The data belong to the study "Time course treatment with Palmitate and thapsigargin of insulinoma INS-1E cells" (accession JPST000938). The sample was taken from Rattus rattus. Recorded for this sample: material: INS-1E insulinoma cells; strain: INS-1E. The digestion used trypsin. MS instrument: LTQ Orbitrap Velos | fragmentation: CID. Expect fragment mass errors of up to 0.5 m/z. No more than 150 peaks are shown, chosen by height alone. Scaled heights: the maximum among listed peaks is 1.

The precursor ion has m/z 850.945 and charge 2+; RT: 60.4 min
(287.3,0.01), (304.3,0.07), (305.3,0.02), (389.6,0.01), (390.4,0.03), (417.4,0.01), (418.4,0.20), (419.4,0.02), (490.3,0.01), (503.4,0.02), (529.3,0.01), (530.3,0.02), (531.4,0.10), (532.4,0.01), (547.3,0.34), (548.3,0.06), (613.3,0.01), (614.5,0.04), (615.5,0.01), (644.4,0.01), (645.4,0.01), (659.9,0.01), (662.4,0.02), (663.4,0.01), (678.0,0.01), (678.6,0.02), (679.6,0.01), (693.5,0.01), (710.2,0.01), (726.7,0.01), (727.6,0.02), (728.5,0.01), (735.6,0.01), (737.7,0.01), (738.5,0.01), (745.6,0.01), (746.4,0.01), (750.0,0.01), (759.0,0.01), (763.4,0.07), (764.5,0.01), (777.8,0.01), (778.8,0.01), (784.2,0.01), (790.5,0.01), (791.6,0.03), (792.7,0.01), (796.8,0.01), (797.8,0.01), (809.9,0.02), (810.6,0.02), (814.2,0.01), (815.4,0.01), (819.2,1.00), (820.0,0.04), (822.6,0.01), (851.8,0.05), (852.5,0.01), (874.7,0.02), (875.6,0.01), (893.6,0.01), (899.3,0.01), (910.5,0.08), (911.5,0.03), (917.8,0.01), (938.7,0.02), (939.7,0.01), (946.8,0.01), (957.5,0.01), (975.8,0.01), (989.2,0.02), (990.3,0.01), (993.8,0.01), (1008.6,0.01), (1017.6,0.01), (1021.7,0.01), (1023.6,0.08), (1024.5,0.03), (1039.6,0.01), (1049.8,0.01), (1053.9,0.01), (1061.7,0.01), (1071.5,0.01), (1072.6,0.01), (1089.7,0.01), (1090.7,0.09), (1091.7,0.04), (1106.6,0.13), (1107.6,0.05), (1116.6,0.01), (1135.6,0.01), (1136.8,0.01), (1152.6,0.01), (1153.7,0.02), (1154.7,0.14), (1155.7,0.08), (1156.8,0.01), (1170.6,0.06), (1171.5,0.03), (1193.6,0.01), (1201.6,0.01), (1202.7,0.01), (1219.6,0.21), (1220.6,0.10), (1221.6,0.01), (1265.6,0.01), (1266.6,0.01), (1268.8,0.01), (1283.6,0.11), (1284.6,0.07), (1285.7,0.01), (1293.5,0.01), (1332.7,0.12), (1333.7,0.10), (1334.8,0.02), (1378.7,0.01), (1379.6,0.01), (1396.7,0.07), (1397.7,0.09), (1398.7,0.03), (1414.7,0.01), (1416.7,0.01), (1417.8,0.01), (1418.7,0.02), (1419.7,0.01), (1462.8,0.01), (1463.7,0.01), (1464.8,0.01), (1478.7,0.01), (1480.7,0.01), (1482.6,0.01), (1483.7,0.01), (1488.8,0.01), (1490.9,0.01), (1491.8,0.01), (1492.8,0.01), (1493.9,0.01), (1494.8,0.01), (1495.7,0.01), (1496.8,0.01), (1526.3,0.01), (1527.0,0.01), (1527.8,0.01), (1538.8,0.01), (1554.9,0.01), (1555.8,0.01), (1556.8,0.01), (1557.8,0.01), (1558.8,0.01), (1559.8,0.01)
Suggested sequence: [iTRAQ8plex]-IIM[Oxidation]LFTDGGEER
Reliability: 0.99
Modified residues: an iTRAQ 8-plex tag on the N-terminus and oxidation on M3
Molecular formula: C67[13C]7H121N18[15N]O24S
Intensity explained: 39%
Bond coverage: 8 of 11
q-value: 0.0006
Protein match: Voltage-dependent calcium channel subunit alpha-2/delta-1 (Cacna2d1, P54290)
Measured neutral mass: 1699.875 Da
Order not fixed by the main ion series: G8-E10, E11-R12
Annotation:
304.3: y2
390.4: a1
418.4: b1
419.4: b1 M+1
531.4: b2
532.4: b2 M+1
547.3: y5
548.3: y5 M+1
662.4: y6
663.4: y6 M+1
678.6: b3
679.6: b3 M+1
763.4: y7
764.5: y7 M+1
791.6: b4
792.7: b4 M+1
910.5: y8
911.5: y8 M+1
938.7: b5
939.7: b5 M+1
1023.6: y9
1024.5: y9 M+1
1154.7: b7
1155.7: b7 M+1
1170.6: y10
1171.5: y10 M+1
1283.6: y11
1284.6: y11 M+1
1397.7: b10
1398.7: b10 M+1